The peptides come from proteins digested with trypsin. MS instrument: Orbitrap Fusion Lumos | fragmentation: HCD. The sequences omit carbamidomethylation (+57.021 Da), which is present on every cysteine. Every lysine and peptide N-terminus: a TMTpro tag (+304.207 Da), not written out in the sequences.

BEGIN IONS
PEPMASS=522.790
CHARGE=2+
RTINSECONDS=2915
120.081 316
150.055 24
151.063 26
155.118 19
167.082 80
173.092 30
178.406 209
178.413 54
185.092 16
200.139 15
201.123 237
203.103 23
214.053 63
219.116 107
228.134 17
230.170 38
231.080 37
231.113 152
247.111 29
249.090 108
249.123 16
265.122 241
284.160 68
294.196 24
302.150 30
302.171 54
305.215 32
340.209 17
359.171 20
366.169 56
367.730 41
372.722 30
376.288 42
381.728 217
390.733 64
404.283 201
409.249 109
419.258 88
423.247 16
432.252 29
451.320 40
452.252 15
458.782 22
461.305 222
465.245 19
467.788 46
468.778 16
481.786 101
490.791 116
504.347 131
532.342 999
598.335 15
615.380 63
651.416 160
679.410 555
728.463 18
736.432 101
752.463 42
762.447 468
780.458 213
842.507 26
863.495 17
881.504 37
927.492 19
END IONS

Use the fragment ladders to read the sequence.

The precursor's neutral mass is 1043.565 Da, given m/z 522.790 and charge 2+.

For the b series, read from the N-terminus and start from a proton (1.007):
b1 404.283: +403.276 = V with the terminal +304.21
b2 461.305: +57.022 = G
b3 532.342: +71.037 = A
b4 679.410: +147.068 = F
b5 780.458: +101.048 = T
b6 927.492: +147.034 = M(+15.99)
What is left from the last b ion to MH+ less water: 99.07 = V

Answer: the peptide is VGAFTM[Oxidation]V, with calculated mass 1043.565 Da.

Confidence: secure, 99%
Fragment annotation: 120.081 (immonium F); 201.123 (y2-CH4SO); 231.080 (int. TM[Oxidation]-H2O); 231.113 (int. FT-H2O); 247.111 (y2-H2O); 249.090 (int. TM[Oxidation]); 249.123 (int. FT); 265.122 (y2); 302.171 (y3-CH4SO); 305.215 (whole tag); 366.169 (y3); 376.288 (a1); 404.283 (b1); 461.305 (b2); 490.791 (precursor-CH4SO++); 504.347 (a3); 532.342 (b3); 651.416 (a4); 679.410 (b4); 752.463 (a5); 762.447 (b5-H2O); 780.458 (b5); 863.495 (b6-CH4SO); 927.492 (b6)